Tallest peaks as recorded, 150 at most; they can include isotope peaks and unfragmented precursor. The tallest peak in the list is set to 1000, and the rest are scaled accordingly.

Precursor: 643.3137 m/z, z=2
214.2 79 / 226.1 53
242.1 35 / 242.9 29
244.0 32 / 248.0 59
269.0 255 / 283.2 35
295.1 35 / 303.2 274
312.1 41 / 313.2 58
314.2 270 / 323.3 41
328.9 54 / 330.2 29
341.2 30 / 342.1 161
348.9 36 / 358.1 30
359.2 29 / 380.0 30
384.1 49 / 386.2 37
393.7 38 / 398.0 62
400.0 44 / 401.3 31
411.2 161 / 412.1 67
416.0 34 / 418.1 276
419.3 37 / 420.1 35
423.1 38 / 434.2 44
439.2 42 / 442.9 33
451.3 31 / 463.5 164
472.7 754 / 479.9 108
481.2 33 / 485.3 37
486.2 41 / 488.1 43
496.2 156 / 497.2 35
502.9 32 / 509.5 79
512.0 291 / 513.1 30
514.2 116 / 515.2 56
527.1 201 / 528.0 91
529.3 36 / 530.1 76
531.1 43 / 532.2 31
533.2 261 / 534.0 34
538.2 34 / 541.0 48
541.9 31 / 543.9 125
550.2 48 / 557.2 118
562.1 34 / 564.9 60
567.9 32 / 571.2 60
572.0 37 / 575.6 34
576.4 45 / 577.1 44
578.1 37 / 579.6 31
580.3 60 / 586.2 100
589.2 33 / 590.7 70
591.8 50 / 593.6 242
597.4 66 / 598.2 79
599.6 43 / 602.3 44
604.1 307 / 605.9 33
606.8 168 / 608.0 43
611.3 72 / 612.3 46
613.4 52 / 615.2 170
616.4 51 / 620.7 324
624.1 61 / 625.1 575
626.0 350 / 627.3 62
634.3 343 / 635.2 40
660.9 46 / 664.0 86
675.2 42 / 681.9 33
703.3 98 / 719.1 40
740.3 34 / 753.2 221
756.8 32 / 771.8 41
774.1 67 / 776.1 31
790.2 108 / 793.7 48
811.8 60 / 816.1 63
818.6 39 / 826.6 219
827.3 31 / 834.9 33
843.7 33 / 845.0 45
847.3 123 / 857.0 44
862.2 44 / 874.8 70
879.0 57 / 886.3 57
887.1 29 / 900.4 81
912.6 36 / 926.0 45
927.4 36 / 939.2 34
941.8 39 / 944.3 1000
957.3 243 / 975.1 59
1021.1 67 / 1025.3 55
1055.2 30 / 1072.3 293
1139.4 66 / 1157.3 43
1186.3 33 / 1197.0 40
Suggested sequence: C(nem)IPGSVADDRK
Assignment confidence: 0.99
Alternative assignments: none in contention
Explained intensity: 35%
Bonds covered: 9 of 10
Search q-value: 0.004
Neutral mass: 1284.613 Da
Residues whose order the peaks leave open: C1-I2
Peaks accounted for: 303.2 [y2]; 418.1 [y3]; 533.2 [y4]; 604.1 [y5]; 703.3 [y6]; 790.2 [y7]; 847.3 [y8]; 944.3 [y9]; 472.7 [y9++]; 342.1 [b2]; 496.2 [b4]; 753.2 [b7]; 1139.4 [b10]; 586.2 [y5-H2O]; 927.4 [y9-NH3]; 314.2 [a2]; 411.2 [a3]; 634.3 [precursor-H2O++]; 419.3 [y3 M+1]; 497.2 [b4 M+1]; 534.0 [y4 M+1]

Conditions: Digest: trypsin. The mass spectrometer used was Orbitrap Fusion Lumos, with CID as the fragmentation method. Expect fragment mass errors of up to 0.5 m/z.